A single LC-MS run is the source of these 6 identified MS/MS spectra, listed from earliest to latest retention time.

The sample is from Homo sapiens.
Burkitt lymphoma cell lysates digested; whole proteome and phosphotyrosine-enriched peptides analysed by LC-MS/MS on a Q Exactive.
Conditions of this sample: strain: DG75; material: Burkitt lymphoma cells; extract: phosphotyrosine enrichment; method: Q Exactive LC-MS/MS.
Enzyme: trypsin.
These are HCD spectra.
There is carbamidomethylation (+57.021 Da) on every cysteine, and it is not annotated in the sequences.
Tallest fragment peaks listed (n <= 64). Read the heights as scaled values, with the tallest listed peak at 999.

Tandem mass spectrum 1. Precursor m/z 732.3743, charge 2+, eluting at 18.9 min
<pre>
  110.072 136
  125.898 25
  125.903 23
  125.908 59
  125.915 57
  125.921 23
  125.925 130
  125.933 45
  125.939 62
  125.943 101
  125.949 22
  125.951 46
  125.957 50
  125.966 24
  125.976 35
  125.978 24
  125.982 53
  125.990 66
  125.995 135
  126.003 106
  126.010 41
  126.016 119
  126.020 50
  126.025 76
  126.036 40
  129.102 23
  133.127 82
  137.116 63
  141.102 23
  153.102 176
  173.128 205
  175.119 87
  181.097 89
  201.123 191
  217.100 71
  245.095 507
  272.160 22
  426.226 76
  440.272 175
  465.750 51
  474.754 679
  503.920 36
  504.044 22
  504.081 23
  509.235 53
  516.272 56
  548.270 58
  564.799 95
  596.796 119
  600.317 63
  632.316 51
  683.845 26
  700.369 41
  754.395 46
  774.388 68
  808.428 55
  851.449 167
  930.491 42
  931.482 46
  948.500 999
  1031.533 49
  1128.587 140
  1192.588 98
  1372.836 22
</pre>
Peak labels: 175.119: y1+, 440.272: y3+, 754.395: y6+, 851.449: y7+, 426.226: y7++, 948.500: y8+, 474.754: y8++, 548.270: y9++, 1192.588: y10+, 596.796: y10++, 632.316: y11++, 201.123: b2+, 272.160: b3+, 930.491: y8-H2O+, 931.482: y8-NH3+, 465.750: y8-H2O++, 1031.533: y9-CH4SO+, 516.272: y9-CH4SO++, 1128.587: y10-CH4SO+, 564.799: y10-CH4SO++, 600.317: y11-CH4SO++, 173.128: a2+, 217.100: internal PM[+15.9949]-CO, 245.095: internal PM[+15.9949], 509.235: internal PPAQD, 110.072: immonium H
Potential peptides:
1) TVAPM[+15.9949]PPAQDHKR (99%)
Molecular formula: C62H102N20O19S

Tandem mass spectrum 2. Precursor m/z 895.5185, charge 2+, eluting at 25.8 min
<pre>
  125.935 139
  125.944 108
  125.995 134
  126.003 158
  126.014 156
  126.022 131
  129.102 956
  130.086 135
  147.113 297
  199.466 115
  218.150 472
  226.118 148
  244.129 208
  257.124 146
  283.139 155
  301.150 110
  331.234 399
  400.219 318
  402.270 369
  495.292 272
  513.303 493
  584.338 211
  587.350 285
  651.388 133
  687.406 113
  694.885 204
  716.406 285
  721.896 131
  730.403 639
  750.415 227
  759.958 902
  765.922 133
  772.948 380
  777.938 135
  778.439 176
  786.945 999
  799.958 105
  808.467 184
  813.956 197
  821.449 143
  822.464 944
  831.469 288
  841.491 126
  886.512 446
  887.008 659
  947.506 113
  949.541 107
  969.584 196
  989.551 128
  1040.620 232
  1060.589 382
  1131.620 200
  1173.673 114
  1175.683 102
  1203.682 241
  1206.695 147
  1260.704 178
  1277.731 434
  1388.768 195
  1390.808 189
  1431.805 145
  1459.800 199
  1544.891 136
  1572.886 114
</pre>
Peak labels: 147.113: y1+, 218.150: y2+, 331.234: y3+, 402.270: y4+, 587.350: y6+, 750.415: y7+, 821.449: y8+, 949.541: y9+, 1206.695: y11+, 1277.731: y12+, 1390.808: y13+, 759.958: y14++, 400.219: b4+, 513.303: b5+, 584.338: b6+, 841.491: b8+, 969.584: b9+, 1040.620: b10+, 1203.682: b11+, 1260.704: b12+, 1388.768: b13+, 694.885: b13++, 1459.800: b14+, 730.403: b14++, 1572.886: b15+, 786.945: b15++, 822.464: b16++, 130.086: y1-NH3+, 808.467: y15-H2O++, 495.292: b5-H2O+, 721.896: b14-NH3++, 777.938: b15-H2O++, 778.439: b15-NH3++, 813.956: b16-NH3++, 129.102: a2+, 244.129: a3+, 1175.683: a11+, 1431.805: a14+, 1544.891: a15+, 886.512: precursor-H2O++, 887.008: precursor-NH3++, 257.124: internal GQA, 301.150: internal GDK
Potential peptides:
1) VGDKIATRKAYGQALAK (99%)
Molecular formula: C79H136N24O23

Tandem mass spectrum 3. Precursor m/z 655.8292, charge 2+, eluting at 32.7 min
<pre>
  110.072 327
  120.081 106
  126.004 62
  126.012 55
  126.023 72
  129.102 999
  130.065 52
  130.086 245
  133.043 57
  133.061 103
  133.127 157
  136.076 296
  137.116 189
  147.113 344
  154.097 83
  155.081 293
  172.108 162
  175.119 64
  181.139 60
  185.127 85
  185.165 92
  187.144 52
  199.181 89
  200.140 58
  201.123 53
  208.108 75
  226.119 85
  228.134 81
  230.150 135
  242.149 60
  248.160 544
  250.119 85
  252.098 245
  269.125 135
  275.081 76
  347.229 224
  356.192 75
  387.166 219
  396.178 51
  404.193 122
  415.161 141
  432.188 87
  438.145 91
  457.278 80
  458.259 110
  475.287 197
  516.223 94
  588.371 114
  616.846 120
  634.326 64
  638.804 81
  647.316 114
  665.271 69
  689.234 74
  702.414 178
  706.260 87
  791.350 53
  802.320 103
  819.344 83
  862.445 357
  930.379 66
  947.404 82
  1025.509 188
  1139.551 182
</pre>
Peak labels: 147.113: y1+, 248.160: y2+, 347.229: y3+, 475.287: y4+, 588.371: y5+, 702.414: y6+, 862.445: y7+, 1025.509: y8+, 1139.551: y9+, 172.108: b1+, 129.102: y1-H2O+, 130.086: y1-NH3+, 230.150: y2-H2O+, 457.278: y4-H2O+, 458.259: y4-NH3+, 269.125: b2-NH3+, 432.188: b3-NH3+, 706.260: b5-NH3+, 819.344: b6-NH3+, 947.404: b7-NH3+, 647.316: precursor-NH3++, 200.140: internal NI-CO, 201.123: internal VT, 228.134: internal NI, 242.149: internal IQ, 275.081: internal CN, 356.192: internal NIQ, 438.145: internal NYC, 516.223: internal CNIQ, 133.043: immonium C(cam), 136.076: immonium Y
Potential peptides:
1) [+43.0058]-KNYCNIQVTK (99%)
Molecular formula: C55H91N17O18S

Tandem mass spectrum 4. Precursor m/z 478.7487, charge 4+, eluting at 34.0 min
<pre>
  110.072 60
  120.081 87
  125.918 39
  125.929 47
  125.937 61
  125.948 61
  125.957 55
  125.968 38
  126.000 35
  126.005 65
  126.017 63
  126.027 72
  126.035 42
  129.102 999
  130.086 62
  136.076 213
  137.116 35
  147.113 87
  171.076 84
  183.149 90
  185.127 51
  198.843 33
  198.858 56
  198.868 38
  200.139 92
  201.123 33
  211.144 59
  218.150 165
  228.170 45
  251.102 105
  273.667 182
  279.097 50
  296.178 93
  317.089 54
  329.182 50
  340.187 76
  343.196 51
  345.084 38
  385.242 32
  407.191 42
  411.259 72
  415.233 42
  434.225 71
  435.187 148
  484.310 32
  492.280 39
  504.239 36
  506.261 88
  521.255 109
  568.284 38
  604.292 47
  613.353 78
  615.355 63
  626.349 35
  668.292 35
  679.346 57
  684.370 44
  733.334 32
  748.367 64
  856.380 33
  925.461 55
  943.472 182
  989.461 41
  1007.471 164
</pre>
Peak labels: 147.113: y1+, 218.150: y2+, 434.225: y4+, 521.255: y5+, 668.292: y6+, 1007.471: y9+, 504.239: y9++, 568.284: y10++, 228.170: b2+, 343.196: b3+, 506.261: b4+, 129.102: y1-H2O+, 130.086: y1-NH3+, 200.139: y2-H2O+, 201.123: y2-NH3+, 329.182: y3-H2O+, 604.292: y6-CH4SO+, 733.334: y7-CH4SO+, 943.472: y9-CH4SO+, 989.461: y9-H2O+, 211.144: b2-NH3+, 340.187: internal PLE, 407.191: internal KDY, 136.076: immonium Y
Potential peptides:
1) VKDYISAKPLEM[+15.9949]SSEAK (99%)
Molecular formula: C83H138N20O29S

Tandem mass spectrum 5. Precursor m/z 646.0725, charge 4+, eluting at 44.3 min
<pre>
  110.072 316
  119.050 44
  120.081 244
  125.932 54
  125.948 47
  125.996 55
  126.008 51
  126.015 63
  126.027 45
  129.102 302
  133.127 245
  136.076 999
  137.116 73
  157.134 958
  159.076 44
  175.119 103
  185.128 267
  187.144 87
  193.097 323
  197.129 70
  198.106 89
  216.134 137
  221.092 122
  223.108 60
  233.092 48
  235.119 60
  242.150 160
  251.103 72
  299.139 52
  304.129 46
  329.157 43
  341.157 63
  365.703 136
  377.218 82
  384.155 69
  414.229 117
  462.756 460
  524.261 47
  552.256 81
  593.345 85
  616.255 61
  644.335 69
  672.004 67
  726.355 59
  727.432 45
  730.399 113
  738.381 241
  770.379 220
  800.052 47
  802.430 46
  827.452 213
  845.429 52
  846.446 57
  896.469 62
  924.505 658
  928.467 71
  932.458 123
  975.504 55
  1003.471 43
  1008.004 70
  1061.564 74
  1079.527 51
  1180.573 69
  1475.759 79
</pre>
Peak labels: 175.119: y1+, 593.345: y5+, 730.399: y6+, 365.703: y6++, 827.452: y7+, 414.229: y7++, 924.505: y8+, 462.756: y8++, 1061.564: y9+, 770.379: y13++, 928.467: y16++, 672.004: y18+++, 185.128: b2+, 242.150: b3+, 1475.759: y13-CH4SO+, 738.381: y13-CH4SO++, 896.469: y16-CH4SO++, 157.134: a2+, 159.076: internal SA, 193.097: internal GY-CO, 216.134: internal SK, 221.092: internal GY, 223.108: internal YS-CO, 233.092: internal YS-H2O, 235.119: internal HP, 251.103: internal YS, 384.155: internal GYY, 616.255: internal PM[+15.9949]SFH, 110.072: immonium H, 120.081: immonium F, 136.076: immonium Y
Potential peptides:
1) AIGYYSATSKPM[+15.9949]SFHPPHYLAAR (99%)
Molecular formula: C119H173N31O32S

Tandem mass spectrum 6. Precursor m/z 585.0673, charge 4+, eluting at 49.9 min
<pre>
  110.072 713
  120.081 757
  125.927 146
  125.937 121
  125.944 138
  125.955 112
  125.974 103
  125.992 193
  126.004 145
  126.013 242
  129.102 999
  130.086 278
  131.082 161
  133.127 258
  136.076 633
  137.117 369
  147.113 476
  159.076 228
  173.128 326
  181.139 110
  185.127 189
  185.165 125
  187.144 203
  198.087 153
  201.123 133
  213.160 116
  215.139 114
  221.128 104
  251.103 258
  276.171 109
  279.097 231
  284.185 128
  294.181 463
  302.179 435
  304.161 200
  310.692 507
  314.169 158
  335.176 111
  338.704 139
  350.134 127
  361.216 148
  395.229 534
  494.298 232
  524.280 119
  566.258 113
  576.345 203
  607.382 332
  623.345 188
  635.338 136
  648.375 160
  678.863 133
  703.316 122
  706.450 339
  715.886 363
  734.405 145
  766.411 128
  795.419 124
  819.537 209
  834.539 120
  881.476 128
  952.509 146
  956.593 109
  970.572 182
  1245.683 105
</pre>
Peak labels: 147.113: y1+, 294.181: y2+, 395.229: y3+, 494.298: y4+, 607.382: y5+, 706.450: y6+, 819.537: y7+, 956.593: y8+, 1245.683: y11+, 623.345: y11++, 715.886: y13++, 766.411: y14++, 129.102: b2++, 648.375: b5+, 130.086: y1-NH3+, 276.171: y2-H2O+, 678.863: y12-NH3++, 131.082: internal TG-CO, 159.076: internal TG, 173.128: internal VT-CO, 185.165: internal LV-CO, 187.144: internal LT-CO, 201.123: internal VT, 213.160: internal LV, 215.139: internal LT, 251.103: internal DY-CO, 279.097: internal DY, 110.072: immonium H, 120.081: immonium F, 136.076: immonium Y
Potential peptides:
1) KKDYLTGTGQDSSHLVLVTFK (99%)
Molecular formula: C105H169N27O33